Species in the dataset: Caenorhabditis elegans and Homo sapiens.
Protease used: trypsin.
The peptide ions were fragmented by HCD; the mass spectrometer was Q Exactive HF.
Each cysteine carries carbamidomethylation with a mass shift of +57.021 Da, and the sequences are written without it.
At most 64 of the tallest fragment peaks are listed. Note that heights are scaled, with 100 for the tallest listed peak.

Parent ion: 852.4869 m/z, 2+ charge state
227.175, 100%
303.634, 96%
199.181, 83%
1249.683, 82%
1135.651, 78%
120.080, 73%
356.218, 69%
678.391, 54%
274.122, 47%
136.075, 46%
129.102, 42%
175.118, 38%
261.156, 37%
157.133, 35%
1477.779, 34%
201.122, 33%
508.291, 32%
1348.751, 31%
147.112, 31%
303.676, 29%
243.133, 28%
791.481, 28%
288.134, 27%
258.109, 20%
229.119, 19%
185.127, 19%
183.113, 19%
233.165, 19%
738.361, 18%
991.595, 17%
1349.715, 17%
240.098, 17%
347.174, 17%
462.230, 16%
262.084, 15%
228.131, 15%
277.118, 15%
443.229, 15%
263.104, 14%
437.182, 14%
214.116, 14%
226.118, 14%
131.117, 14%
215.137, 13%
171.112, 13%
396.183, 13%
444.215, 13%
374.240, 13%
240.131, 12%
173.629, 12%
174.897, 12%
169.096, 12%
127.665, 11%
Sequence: ILEVNGSSLLGLGYLR, 99%
PTMs: none
Mass error: -1.5 ppm
Bonds covered: 9 of 15
From protein: Ras-associating and dilute domain-containing protein (RADIL, Q96JH8)
Residues: 1026-1041
Taxon: Homo sapiens
Observed mass: 1702.959 Da
Labelled peaks: y1 +R (175.118), y4 +GYL (508.291), y6 +GL (678.391), y7 +L (791.481), y9 +SL (991.595), y11 +GS (1135.651), y12 +N (1249.683), y13 +V (1348.751), y14 +E (1477.779), b2 +IL (227.175), b3 +E (356.218), a2 (199.181), internal LG (171.112), internal SL-H2O (183.113), internal SL (201.122), internal LE-CO (215.137), internal GLG (228.131), internal EV (229.119), internal LE (243.133), immonium Y (136.075)